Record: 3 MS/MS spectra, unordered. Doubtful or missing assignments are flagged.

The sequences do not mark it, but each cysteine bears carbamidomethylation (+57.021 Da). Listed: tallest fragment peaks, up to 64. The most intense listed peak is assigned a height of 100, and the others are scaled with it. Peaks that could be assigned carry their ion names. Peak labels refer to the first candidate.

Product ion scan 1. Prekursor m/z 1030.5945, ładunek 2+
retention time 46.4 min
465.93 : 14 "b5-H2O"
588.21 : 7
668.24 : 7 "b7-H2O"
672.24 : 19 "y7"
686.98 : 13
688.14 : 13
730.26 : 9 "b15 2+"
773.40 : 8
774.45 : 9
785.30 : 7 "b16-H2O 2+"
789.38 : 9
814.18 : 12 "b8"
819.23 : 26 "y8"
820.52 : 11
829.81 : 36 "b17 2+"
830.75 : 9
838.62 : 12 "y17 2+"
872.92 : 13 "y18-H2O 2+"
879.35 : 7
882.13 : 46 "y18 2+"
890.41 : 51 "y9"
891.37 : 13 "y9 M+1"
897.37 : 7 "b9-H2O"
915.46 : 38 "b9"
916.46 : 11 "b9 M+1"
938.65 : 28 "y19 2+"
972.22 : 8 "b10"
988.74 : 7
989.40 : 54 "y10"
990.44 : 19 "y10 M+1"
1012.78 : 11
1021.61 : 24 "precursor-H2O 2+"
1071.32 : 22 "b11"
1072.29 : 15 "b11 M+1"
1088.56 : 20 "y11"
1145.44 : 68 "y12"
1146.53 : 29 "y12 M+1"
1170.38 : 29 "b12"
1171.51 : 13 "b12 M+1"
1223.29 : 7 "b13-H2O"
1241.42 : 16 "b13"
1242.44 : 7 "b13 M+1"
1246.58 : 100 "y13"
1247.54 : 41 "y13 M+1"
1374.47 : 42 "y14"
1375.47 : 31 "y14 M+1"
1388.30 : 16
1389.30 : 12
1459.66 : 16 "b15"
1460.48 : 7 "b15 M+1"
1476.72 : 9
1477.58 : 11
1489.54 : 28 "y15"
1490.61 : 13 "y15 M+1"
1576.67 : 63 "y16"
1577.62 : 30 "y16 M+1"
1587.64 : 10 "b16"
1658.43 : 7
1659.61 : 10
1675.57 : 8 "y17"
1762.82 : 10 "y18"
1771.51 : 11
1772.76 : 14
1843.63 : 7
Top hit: ALISVSDKTGVVAFAQALAAK [confident]
Molecular formula: C93H158N24O28; Backbone bonds with an ion: 16 of 20; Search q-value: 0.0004; Measured neutral mass: 2059.174 Da

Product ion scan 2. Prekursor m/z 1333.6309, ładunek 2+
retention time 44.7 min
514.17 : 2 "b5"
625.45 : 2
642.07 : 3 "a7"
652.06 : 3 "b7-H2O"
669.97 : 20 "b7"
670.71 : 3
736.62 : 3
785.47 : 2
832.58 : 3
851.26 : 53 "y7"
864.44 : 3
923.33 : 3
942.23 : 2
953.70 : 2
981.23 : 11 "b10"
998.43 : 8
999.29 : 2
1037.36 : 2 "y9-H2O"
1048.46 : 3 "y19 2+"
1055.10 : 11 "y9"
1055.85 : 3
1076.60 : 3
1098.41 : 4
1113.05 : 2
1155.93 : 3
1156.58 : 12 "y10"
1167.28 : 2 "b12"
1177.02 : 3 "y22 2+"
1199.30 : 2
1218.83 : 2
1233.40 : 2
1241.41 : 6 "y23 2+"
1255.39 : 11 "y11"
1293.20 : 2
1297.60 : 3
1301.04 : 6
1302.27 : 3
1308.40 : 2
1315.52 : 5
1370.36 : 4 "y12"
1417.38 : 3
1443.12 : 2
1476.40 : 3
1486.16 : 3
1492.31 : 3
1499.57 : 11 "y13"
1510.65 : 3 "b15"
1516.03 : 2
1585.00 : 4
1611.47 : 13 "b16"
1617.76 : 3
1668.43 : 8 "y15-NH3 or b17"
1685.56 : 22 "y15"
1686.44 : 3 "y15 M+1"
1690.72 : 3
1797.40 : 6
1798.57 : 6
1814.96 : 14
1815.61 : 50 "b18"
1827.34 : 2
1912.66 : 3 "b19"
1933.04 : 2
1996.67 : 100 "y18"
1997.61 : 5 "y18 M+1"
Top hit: ALEEAGVPTISVEDVTGFPEMM(ox)DGR [possible]; or ALEEAGVPTISVEDVTGFPEM(ox)MDGR [possible]
The doubt is over which residue is modified.
Measured neutral mass: 2665.247 Da

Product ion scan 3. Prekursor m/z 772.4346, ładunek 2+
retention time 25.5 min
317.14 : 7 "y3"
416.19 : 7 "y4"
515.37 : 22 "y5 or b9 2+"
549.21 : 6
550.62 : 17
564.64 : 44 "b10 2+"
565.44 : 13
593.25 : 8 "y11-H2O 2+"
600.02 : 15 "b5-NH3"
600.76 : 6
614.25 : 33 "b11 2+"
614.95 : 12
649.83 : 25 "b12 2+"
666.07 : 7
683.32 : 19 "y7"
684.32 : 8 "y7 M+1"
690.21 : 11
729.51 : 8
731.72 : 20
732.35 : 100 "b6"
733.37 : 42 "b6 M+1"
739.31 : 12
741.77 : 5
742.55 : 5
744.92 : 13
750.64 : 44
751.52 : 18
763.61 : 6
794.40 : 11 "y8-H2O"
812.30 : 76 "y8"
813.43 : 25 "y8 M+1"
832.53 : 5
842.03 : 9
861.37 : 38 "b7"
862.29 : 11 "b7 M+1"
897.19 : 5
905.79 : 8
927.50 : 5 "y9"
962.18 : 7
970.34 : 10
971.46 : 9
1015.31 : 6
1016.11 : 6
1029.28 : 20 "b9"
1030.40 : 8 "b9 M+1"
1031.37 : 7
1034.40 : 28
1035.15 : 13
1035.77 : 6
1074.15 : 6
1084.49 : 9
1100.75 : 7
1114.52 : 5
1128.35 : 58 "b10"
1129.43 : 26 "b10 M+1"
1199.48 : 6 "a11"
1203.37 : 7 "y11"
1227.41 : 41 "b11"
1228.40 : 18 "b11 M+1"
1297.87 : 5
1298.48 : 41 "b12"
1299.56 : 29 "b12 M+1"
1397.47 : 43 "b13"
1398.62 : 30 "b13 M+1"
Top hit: IAREFDEPAVVAVK [confident]
Molecular formula: C70H114N18O21; Backbone bonds with an ion: 9 of 13; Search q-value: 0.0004; Measured neutral mass: 1542.855 Da

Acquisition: The sample material stems from Trichococcus patagoniensis. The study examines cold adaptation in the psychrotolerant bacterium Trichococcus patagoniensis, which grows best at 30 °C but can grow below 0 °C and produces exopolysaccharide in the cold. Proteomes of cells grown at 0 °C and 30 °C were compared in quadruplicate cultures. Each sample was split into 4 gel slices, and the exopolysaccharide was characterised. Cells lysed by French press; 40 µg protein run briefly on SDS gel, Coomassie stained, reduced and carbamidomethylated, cut into 4 slices, in-gel trypsin digestion; nanoLC–LTQ-Orbitrap XL MS/MS. The proteins had been digested by trypsin. Fragmentation used: CID. Fragment tolerance: 0.5 m/z.